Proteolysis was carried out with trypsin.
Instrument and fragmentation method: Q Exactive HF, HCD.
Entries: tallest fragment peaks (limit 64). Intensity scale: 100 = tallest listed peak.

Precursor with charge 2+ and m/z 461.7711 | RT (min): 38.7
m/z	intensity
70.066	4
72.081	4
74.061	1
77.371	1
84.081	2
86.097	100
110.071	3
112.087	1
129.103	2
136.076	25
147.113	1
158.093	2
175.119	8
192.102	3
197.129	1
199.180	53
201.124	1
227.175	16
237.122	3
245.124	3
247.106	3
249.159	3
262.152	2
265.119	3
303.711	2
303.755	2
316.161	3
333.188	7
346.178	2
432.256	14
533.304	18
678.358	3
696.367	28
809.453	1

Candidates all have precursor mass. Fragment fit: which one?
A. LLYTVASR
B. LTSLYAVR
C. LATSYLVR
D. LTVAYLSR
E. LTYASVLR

Candidate A: LLYTVASR.

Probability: 99%
Fragment annotation: 72.081: immonium V, 74.061: immonium T, 86.097: immonium L/I, 112.087: immonium R-NH3, 136.076: immonium Y, 158.093: y1-NH3, 175.119: y1, 199.180: a2, 201.124: int TV, 227.175: b2, 237.122: int YT-CO, 245.124: y2-NH3, 247.106: int YT-H2O, 262.152: y2, 265.119: int YT, 316.161: y3-NH3, 333.188: y3, 432.256: y4, 533.304: y5, 678.358: y6-H2O, 696.367: y6, 809.453: y7